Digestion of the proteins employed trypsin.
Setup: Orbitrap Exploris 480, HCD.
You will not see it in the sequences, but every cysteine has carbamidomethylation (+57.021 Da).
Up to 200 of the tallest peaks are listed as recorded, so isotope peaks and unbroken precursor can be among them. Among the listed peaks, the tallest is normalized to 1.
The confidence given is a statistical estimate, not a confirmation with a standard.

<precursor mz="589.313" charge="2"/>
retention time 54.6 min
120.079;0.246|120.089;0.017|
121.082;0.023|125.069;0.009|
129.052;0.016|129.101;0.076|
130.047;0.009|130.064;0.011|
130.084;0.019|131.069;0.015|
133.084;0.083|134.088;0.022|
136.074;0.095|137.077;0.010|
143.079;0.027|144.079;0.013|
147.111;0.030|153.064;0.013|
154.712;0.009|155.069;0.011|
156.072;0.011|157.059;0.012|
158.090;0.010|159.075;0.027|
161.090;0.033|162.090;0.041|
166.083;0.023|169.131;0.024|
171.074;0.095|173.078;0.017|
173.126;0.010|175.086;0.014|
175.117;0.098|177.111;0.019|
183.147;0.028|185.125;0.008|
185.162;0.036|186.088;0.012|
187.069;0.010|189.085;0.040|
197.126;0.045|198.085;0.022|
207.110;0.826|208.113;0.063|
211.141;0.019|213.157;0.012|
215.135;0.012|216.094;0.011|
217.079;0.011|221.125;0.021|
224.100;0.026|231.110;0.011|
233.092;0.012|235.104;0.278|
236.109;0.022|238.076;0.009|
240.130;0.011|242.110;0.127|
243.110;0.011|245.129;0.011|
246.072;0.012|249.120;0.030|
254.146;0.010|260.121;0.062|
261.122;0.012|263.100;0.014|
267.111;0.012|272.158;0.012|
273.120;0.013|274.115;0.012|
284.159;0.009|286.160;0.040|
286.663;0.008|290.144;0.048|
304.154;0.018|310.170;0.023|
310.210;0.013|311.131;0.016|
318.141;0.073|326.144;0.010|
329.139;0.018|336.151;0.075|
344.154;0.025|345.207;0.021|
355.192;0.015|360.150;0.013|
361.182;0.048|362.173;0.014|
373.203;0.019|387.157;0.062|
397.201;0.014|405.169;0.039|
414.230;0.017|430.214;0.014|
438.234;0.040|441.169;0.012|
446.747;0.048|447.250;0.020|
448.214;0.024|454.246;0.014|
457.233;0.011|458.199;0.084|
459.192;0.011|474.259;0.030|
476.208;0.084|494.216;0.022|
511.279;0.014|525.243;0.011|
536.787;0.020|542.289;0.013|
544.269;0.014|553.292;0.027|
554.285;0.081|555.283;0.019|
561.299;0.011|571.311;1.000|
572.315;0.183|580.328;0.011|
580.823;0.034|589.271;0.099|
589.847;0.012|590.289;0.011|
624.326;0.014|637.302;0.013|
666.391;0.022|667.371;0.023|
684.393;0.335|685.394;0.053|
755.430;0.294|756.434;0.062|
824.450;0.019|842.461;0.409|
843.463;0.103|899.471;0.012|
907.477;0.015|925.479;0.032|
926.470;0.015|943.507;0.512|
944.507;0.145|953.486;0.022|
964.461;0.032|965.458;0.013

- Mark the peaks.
  y1 +R 175.117, y2 +E 304.154, y3 +G 361.182, y4 +I 474.259, y5 +P 571.311, y5²⁺ 286.160, y6 +L 684.393, y7 +A 755.430, y8 +S 842.461, y9 +T 943.507, b2 +SF 235.104, b3 +T 336.151, b5 +SA 494.216, y1-NH3 158.090, y3-NH3 344.154, y4-NH3 457.233, y5-NH3 554.285, y6-NH3 667.371, y8-H2O 824.450, y10-H2O²⁺ 536.787, b3-H2O 318.141, b4-H2O 405.169, b5-H2O 476.208, a2 207.110, int(SA) 159.075, int(TS-CO) 161.090, int(TS-H2O) 171.074, int(LP-CO) 183.147, int(AL) 185.125, int(GE) 187.069, int(TS) 189.085, int(LP) 211.141, int(FT-CO) 221.125, int(FT-H2O) 231.110, int(TSA-H2O) 242.110, int(FT) 249.120, int(SAL-H2O) 254.146, int(TSA) 260.121, int(SAL) 272.158, int(TSAL) 373.203, int(PIGE) 397.201, immonium F 120.079, immonium F+i 121.082, a2+i 208.113, b2+i 236.109, int(TSA)+i 261.122, y5²⁺+i 286.663, y5+i 572.315, y6+i 685.394, y7+i 756.434, y8+i 843.463, y9+i 944.507

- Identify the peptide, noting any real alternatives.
  1. SFTSALPIGER: 0.99

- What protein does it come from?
  Adagio protein 2 (ADO2, Q8W420), residues 179 to 189; it is shared, with other genes numbering 3.